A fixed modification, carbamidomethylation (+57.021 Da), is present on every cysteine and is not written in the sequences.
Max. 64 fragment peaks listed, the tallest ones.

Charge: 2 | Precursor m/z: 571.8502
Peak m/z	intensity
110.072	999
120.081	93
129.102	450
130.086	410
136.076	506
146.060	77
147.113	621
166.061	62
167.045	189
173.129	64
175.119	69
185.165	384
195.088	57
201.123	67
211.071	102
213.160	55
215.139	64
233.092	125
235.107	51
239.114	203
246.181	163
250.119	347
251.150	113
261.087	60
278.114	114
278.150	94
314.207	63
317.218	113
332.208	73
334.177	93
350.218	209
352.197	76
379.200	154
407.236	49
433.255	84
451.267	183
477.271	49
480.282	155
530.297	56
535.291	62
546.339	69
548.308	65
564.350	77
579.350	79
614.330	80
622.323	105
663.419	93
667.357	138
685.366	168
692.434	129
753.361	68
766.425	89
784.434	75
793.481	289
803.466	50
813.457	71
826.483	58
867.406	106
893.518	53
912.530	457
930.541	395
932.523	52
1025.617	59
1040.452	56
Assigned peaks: 147.113 [y1 +K]; 246.181 [y2 +V]; 317.218 [y3 +A]; 480.282 [y4 +Y]; 579.350 [y5 +V]; 692.434 [y6 +L]; 793.481 [y7 +T]; 930.541 [y8 +H]; 213.160 [b2 +VI]; 350.218 [b3 +H]; 451.267 [b4 +T]; 564.350 [b5 +L]; 663.419 [b6 +V]; 826.483 [b7 +Y]; 129.102 [y1-H2O]; 130.086 [y1-NH3]; 912.530 [y8-H2O]; 1025.617 [y9-H2O]; 433.255 [b4-H2O]; 546.339 [b5-H2O]; 185.165 [a2]; 215.139 [int(TL)]; 235.107 [int(YA)]; 239.114 [int(HT)]; 251.150 [int(IH)]; 314.207 [int(TLV)]; 334.177 [int(VYA)]; 352.197 [int(IHT)]; 477.271 [int(TLVY)]; 110.072 [imm H]; 136.076 [imm Y]
Proposed peptide: VIHTLVYAVK
Estimated confidence: 0.99
Calculated monoisotopic mass: 1141.6859 Da | Mass error: -0.1 ppm | Explained intensity: 69% | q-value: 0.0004 | Precursor neutral mass: 1141.686 Da | Order taken from the database: V1-I2

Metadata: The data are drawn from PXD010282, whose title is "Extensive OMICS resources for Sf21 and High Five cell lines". The study covers Spodoptera frugiperda and Trichoplusia ni. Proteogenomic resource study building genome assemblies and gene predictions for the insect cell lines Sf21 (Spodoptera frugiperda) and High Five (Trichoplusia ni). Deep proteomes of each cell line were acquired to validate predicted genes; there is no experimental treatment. The sample: strain: Sf21; material: cells; extract: tryptic peptides, high pH reversed-phase prefractionated; method: MaxQuant Andromeda peak list, HCD FTMS. For digestion, trypsin was used. Multiply charged fragments may be listed at their singly charged m/z, since the data were charge-deconvoluted.